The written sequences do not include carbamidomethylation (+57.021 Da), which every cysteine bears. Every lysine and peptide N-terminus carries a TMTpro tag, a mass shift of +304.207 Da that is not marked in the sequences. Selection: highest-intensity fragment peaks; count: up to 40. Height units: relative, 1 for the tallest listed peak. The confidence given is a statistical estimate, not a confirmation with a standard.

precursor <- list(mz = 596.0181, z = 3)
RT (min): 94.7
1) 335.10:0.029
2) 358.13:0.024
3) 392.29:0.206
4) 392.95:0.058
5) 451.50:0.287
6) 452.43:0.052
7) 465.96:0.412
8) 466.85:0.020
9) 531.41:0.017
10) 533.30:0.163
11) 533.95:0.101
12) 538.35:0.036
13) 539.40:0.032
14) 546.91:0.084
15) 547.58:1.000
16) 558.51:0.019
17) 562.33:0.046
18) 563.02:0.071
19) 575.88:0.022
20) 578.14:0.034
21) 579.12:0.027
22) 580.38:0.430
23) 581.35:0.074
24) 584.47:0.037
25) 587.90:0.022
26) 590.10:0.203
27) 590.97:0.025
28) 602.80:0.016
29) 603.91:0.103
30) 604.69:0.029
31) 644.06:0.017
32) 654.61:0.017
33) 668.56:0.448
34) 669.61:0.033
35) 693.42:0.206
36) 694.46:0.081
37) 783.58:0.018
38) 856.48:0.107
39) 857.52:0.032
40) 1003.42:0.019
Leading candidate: ILHDFYIEK
Assignment confidence: high
Modifications: only the fixed ones; Theoretical neutral mass: 1785.0322 Da; Mass error: +0.2 ppm; Intensity explained: 80%; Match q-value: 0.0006; Residues the ladder does not order: I1-L2, H3-D4, E8-K9
Peak identities: 392.29 [b4²⁺]; 451.50 [y1 or y8-NH3³⁺]; 465.96 [b5²⁺]; 531.41 [b2]; 538.35 [b6-H2O²⁺]; 547.58 [b6²⁺]; 562.33 [y2-H2O]; 580.38 [y2]; 581.35 [y2 isotope]; 590.10 [precursor-H2O³⁺]; 603.91 [b7²⁺]; 668.56 [b8²⁺ or b3]; 693.42 [y3]; 694.46 [y3 isotope]; 783.58 [b4]; 856.48 [y4]; 857.52 [y4 isotope]

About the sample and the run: Species: Homo sapiens. Experimental condition: material: cultured cells; health: pancreatic ductal adenocarcinoma (KRAS mutant); extract: total peptides (global proteome); multiplexed conditions: SCH772984 1 uM vs vehicle (DMSO), 1 h and 24 h; fraction: 15. The proteins had been digested by trypsin. The fragmentation method was CID, and the measurements were made on Orbitrap Fusion Lumos. Fragment m/z values are accurate only to about 0.5.